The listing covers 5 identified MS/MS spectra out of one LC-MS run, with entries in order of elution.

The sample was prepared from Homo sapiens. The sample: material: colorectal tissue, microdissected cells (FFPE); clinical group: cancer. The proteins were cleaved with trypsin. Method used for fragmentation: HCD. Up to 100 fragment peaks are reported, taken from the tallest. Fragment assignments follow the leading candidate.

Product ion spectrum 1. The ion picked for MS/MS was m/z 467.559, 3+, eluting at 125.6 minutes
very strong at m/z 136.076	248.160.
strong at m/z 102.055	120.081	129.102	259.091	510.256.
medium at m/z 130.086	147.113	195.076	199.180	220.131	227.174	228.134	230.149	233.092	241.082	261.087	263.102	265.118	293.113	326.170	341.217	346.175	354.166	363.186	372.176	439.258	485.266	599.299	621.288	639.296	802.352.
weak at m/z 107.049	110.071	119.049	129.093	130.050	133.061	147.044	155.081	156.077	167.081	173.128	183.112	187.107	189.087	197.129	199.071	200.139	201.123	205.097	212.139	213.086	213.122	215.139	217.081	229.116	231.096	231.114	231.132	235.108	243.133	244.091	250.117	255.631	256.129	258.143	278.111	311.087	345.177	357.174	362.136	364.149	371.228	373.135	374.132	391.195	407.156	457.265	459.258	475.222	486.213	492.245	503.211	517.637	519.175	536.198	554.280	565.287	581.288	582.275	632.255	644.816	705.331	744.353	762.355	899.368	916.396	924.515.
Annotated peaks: 147.113: y1 | 248.160: y2 | 363.186: y3 | 510.256: y4 | 255.631: y4++ | 639.296: y5 | 802.352: y6 | 916.396: y7 | 259.091: b2 | 372.176: b3 | 485.266: b4 | 599.299: b5 | 762.355: b6 | 129.102: y1-H2O | 130.086: y1-NH3 | 230.149: y2-H2O | 231.132: y2-NH3 | 345.177: y3-H2O | 492.245: y4-H2O | 621.288: y5-H2O | 899.368: y7-NH3 | 241.082: b2-H2O | 354.166: b3-H2O | 581.288: b5-H2O | 582.275: b5-NH3 | 744.353: b6-H2O | 102.055: a1 | 231.096: a2 | 457.265: a4 | 189.087: internal DT-CO | 199.071: internal DT-H2O | 199.180: internal II-CO | 200.139: internal IN-CO | 215.139: internal EI-CO | 217.081: internal DT | 227.174: internal II | 228.134: internal IN | 235.108: internal FD-CO | 243.133: internal EI | 250.117: internal NY-CO | 263.102: internal FD | 265.118: internal YE-CO | 278.111: internal NY | 293.113: internal YE | 341.217: internal IIN | 364.149: internal FDT | 391.195: internal INY | 407.156: internal NYE | 120.081: imm(F) | 136.076: imm(Y)
Best match: EEIINYEFDTK
Match probability: 99%
Monoisotopic mass: 1399.6507 Da | Residues whose order the peaks leave open: none

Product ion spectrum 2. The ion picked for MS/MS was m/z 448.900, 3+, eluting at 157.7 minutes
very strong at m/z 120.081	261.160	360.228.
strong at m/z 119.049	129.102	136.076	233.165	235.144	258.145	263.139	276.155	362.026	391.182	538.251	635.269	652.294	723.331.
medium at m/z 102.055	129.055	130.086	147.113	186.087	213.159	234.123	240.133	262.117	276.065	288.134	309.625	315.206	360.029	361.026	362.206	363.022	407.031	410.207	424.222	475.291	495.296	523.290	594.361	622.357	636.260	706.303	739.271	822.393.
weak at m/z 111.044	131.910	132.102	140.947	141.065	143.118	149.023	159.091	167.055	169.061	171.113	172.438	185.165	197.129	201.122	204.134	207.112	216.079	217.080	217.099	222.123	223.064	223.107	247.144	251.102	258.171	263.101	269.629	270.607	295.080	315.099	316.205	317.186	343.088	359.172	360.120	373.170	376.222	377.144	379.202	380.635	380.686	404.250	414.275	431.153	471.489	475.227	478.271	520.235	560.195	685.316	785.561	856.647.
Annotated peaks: 147.113: y1 | 276.155: y2 | 391.182: y3 | 538.251: y4 | 269.629: y4++ | 652.294: y5 | 723.331: y6 | 822.393: y7 | 261.160: b2 | 360.228: b3 | 523.290: b4 | 622.357: b5 | 129.102: y1-H2O | 130.086: y1-NH3 | 258.145: y2-H2O | 373.170: y3-H2O | 520.235: y4-H2O | 635.269: y5-NH3 | 706.303: y6-NH3 | 233.165: a2 | 495.296: a4 | 594.361: a5 | 143.118: internal VA-CO | 171.113: internal VA | 185.165: internal LV-CO | 186.087: internal AN | 213.159: internal LV | 234.123: internal NF-CO | 235.144: internal VY-CO | 262.117: internal NF | 263.101: internal FD | 263.139: internal VY | 362.206: internal VYV | 376.222: internal LVY | 377.144: internal NFD | 475.291: internal LVYV | 102.055: imm(E) | 120.081: imm(F) | 136.076: imm(Y)
Best match: FLVYVANFDEK
Match probability: 99%
Monoisotopic mass: 1343.6762 Da | Residues whose order the peaks leave open: F1-L2

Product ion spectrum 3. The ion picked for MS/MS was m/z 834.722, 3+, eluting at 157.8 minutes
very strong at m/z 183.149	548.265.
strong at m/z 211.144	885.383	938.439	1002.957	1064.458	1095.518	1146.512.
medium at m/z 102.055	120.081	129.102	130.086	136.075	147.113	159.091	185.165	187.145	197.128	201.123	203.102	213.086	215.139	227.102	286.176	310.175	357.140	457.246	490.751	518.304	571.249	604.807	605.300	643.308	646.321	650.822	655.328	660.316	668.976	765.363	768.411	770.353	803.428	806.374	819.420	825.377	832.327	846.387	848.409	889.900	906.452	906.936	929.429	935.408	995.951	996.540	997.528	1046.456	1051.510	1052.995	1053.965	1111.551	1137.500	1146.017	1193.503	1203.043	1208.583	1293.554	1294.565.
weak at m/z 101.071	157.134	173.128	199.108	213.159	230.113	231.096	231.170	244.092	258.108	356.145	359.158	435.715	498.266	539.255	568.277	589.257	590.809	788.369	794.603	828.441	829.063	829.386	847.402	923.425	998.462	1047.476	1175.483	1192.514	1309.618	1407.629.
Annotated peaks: 147.113: y1 | 310.175: y2 | 457.246: y3 | 643.308: y5 | 806.374: y6 | 935.408: y7 | 1064.458: y8 | 1193.503: y9 | 1294.565: y10 | 1407.629: y11 | 1002.957: y16++ | 1146.512: y18++ | 1203.043: y19++ | 211.144: b2 | 498.266: b4 | 768.411: b6 | 490.751: b8++ | 1095.518: b9 | 548.265: b9++ | 1208.583: b10 | 604.807: b10++ | 655.328: b11++ | 129.102: y1-H2O | 130.086: y1-NH3 | 568.277: y4-H2O | 788.369: y6-H2O | 1046.456: y8-H2O | 1175.483: y9-H2O | 1137.500: y18-H2O++ | 539.255: b9-H2O++ | 646.321: b11-H2O++ | 183.149: a2 | 187.145: internal IT-CO | 197.128: internal IT-H2O | 203.102: internal TQ(+0.98)-CO | 213.086: internal PD | 215.139: internal IT | 231.096: internal TQ(+0.98) | 102.055: imm(E) | 120.081: imm(F) | 136.075: imm(Y) | 159.091: imm(W)
Best match: PIWTRNPDDITQ(+0.98)EEYGEFYK
Match probability: 95%
Monoisotopic mass: 2501.1387 Da | Residues whose order the peaks leave open: W3-T4, R5-N6, P7-D8, G16-E17

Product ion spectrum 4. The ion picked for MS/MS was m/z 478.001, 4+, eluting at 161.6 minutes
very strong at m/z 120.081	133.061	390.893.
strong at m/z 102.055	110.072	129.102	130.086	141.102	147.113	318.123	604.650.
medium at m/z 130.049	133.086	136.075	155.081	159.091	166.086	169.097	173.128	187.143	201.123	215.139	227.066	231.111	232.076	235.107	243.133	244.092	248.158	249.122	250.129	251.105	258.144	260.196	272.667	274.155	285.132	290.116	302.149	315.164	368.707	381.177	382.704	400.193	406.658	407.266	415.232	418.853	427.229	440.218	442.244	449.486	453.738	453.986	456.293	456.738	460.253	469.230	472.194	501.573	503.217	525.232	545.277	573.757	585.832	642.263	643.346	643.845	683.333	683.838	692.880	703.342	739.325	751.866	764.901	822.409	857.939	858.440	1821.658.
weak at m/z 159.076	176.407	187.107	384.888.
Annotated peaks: 147.113: y1 | 260.196: y2 | 407.266: y3 | 272.667: y4++ | 585.832: y9++ | 390.893: y9+++ | 643.346: y10++ | 692.880: y11++ | 764.901: y13++ | 822.409: y14++ | 857.939: y15++ | 604.650: y16+++ | 453.738: y16++++ | 381.177: b4 | 525.232: b6 | 739.325: b8 | 683.333: b13++ | 751.866: b14++ | 501.573: b14+++ | 129.102: y1-H2O | 130.086: y1-NH3 | 442.244: y7-H2O++ | 102.055: imm(E) | 110.072: imm(H) | 120.081: imm(F) | 453.986: y16++++ 13C | 643.845: y10++ 13C | 683.838: b13++ 13C | 858.440: y15++ 13C
Best match: PPADSGVDLREVEHFLK
Match probability: 99%
Monoisotopic mass: 1907.9741 Da | Residues whose order the peaks leave open: S5-G6, L9-E13

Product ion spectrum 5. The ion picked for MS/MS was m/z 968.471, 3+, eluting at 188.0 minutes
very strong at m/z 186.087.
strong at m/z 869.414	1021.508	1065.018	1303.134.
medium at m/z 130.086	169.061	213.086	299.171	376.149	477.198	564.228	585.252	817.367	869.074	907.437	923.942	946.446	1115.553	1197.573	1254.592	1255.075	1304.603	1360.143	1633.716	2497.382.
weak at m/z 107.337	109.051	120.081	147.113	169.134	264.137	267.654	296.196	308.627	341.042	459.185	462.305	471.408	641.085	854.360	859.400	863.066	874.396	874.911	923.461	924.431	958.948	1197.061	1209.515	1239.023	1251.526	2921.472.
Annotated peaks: 147.113: y1 | 585.252: y4 | 1633.716: y13 | 817.367: y13++ | 923.461: y15++ | 1021.508: y17++ | 1065.018: y18++ | 1115.553: y19++ | 1197.061: y20++ | 1254.592: y21++ | 1303.134: y22++ | 186.087: b2 | 299.171: b3 | 130.086: y1-NH3 | 169.061: b2-NH3 | 1304.603: b23-H2O++ | 213.086: internal PD | 296.196: internal PVV | 376.149: internal PDY | 477.198: internal PDYT | 564.228: internal PDYTS | 120.081: imm(F)
Best match: GQLPDYTSPVVLPYSRTTVEDFC(+57.02)MK
Match probability: 90%
Monoisotopic mass: 2902.3881 Da | Residues whose order the peaks leave open: G1-Q2, P9-V10, V11-L12, P13-D21, F22-M24